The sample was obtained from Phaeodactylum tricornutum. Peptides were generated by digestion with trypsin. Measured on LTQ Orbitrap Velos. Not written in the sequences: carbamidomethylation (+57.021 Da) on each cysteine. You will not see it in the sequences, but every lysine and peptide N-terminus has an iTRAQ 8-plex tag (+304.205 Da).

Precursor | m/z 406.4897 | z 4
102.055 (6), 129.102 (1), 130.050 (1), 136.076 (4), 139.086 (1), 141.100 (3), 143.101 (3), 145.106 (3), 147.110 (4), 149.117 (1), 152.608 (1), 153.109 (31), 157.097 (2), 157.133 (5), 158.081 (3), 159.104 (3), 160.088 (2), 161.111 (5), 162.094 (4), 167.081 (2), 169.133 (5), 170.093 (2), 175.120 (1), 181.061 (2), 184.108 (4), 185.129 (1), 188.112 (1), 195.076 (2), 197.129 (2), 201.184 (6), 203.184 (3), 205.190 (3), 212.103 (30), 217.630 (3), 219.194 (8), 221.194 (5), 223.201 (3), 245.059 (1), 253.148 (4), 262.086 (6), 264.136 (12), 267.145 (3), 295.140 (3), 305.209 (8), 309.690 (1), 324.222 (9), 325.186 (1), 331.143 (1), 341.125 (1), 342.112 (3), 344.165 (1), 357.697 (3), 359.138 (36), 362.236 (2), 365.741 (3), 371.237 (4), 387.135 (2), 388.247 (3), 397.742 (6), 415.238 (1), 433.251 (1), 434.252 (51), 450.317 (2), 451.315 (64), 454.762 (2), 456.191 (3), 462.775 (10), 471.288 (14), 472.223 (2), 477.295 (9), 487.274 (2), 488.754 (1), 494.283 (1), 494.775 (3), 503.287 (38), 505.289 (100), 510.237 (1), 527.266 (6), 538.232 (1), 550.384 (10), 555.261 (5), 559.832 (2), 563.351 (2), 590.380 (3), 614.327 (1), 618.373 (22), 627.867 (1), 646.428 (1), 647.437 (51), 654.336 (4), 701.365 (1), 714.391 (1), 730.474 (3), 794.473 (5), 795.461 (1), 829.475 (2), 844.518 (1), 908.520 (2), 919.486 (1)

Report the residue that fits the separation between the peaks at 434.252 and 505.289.
The difference is 71.037, which corresponds to alanine (A), residue mass 71.037.

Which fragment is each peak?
{"505.289": "b(2)", "451.315": "y(1)", "434.252": "b(1)", "647.437": "y(3)", "503.287": "y(6)^2", "359.138": "int(PNM(ox))", "212.103": "int(PN)", "618.373": "b(3)", "471.288": "y(6)-CH4SO^2", "550.384": "y(2)", "324.222": "y(3)^2", "477.295": "a(2)", "305.209": "tag ion", "262.086": "int(NM(ox))", "397.742": "y(4)^2", "102.055": "immonium E", "794.473": "y(4)", "157.133": "int(AL-CO)", "169.133": "int(PV-CO)", "555.261": "int(PNM(ox)PV)", "184.108": "int(PN-CO)", "456.191": "int(PNM(ox)P)", "730.474": "y(4)-CH4SO", "590.380": "a(3)", "365.741": "y(4)-CH4SO^2", "494.775": "y(6)-NH3^2", "487.274": "b(2)-H2O", "472.223": "int(LPNM(ox))", "454.762": "y(5)^2", "559.832": "y(7)^2", "197.129": "int(PV)", "829.475": "b(5)", "908.520": "y(5)", "185.129": "int(AL)", "844.518": "y(5)-CH4SO", "325.186": "int(LPN)", "344.165": "int(M(ox)PV)"}

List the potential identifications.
{"EALPNM(ox)PVK": "99%"}

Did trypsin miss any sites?
Missed cleavages: none.

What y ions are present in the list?
y1, y2, y3, y4, y5, y6 and y7.

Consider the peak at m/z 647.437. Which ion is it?
The ion y(3) gives the peak at m/z 647.437; it corresponds to the last 3 residues (PVK), charge 1+.

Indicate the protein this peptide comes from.
Large ribosomal subunit protein uL14c (rpl14, A0T0I9), residues 44 to 52.